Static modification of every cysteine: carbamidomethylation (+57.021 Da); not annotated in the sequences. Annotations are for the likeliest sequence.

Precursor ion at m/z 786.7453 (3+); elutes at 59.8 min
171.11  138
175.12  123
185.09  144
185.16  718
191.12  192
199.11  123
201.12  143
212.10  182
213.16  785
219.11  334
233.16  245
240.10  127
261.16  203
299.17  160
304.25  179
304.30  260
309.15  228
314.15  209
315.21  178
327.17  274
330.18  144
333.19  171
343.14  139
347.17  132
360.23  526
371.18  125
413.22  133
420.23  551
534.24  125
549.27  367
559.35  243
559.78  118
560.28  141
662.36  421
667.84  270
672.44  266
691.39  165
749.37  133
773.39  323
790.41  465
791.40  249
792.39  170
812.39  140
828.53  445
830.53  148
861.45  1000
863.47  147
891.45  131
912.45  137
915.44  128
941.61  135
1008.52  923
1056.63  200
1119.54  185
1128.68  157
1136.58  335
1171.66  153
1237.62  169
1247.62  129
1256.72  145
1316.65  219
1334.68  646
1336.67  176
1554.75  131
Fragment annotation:
* 420.23 = y3
* 549.27 = y4
* 662.36 = y5
* 790.41 = y6
* 861.45 = y7
* 1008.52 = y8
* 1136.58 = y9
* 1237.62 = y10
* 1334.68 = y11
* 667.84 = y11 2+
* 749.37 = y12 2+
* 1554.75 = y13
* 213.16 = b2
* 360.23 = b3
* 691.39 = b6
* 773.39 = y6-NH3
* 1119.54 = y9-NH3
* 559.78 = y9-H2O 2+
* 560.28 = y9-NH3 2+
* 185.16 = a2
* 171.11 = internal LG
* 191.12 = internal FA-CO
* 199.11 = internal PT
* 201.12 = internal IS
* 219.11 = internal FA
* 233.16 = internal LF-CO
* 261.16 = internal LF
* 309.15 = internal PTQ-H2O
* 327.17 = internal PTQ
* 347.17 = internal QFA
Putative peptide: VLFISMLGYPTQFAQLECLK (99%)
PTMs: only the fixed ones
Share of listed intensity explained: 64%
Backbone bonds with an ion: 14 of 19
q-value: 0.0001
Protein's organism: Toxoplasma gondii
Precursor neutral mass: 2357.214 Da

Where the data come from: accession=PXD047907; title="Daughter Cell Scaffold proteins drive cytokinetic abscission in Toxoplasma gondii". The sample was obtained from Toxoplasma gondii GT1. The study characterises Daughter Cell Scaffold proteins (DCS1, DCS2, PP2A-B2/DCS3) needed for cytokinetic abscission in Toxoplasma gondii tachyzoites. HA-tagged auxin-degradable strains and the parental Tir1 strain were used in anti-HA co-immunoprecipitations, with input and bound fractions analysed by mass spectrometry to find interacting partners. The digesting enzyme was trypsin. Instrument: Q Exactive.